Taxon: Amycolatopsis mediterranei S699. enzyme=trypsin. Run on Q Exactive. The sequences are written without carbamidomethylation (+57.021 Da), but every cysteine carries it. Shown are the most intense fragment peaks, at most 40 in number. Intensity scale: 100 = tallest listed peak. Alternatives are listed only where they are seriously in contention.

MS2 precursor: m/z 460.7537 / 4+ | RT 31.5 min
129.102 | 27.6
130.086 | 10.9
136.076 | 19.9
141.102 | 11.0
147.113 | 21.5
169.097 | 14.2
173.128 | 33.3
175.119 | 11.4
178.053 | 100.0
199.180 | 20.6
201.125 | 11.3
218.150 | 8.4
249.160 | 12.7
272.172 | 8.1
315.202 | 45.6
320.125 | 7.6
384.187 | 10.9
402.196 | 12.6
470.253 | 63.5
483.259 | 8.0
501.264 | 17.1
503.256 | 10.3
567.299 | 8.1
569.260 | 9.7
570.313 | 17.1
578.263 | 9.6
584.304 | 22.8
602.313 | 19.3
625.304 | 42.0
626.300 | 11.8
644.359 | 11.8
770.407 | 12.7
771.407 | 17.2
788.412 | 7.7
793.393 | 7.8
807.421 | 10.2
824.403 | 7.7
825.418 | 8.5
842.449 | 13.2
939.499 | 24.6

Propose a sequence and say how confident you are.
1. KGDTVTVSLPAANRDPAK | almost certain, 99%

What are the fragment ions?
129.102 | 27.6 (y1-18)
130.086 | 10.9 (y1-17)
136.076 | 19.9 (?)
141.102 | 11.0 (?)
147.113 | 21.5 (y1)
169.097 | 14.2 (b2-17)
173.128 | 33.3 (?)
175.119 | 11.4 (?)
178.053 | 100.0 (?)
199.180 | 20.6 (?)
201.125 | 11.3 (y2-17)
218.150 | 8.4 (y2)
249.160 | 12.7 (?)
272.172 | 8.1 (?)
315.202 | 45.6 (y3)
320.125 | 7.6 (?)
384.187 | 10.9 (b4-18)
402.196 | 12.6 (b4)
470.253 | 63.5 (y9(2+))
483.259 | 8.0 (b5-18)
501.264 | 17.1 (b5)
503.256 | 10.3 (?)
567.299 | 8.1 (?)
569.260 | 9.7 (?)
570.313 | 17.1 (y11(2+))
578.263 | 9.6 (?)
584.304 | 22.8 (b6-18)
602.313 | 19.3 (b6)
625.304 | 42.0 (PAANRD internal)
626.300 | 11.8 (?)
644.359 | 11.8 (?)
770.407 | 12.7 (b8-18)
771.407 | 17.2 (y7)
788.412 | 7.7 (b8)
793.393 | 7.8 (?)
807.421 | 10.2 (?)
824.403 | 7.7 (?)
825.418 | 8.5 (y8-17)
842.449 | 13.2 (y8)
939.499 | 24.6 (y9)

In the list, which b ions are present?
b4, b5, b6 and b8.

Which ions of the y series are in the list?
y1, y2, y3, y7, y8, y9 and y11.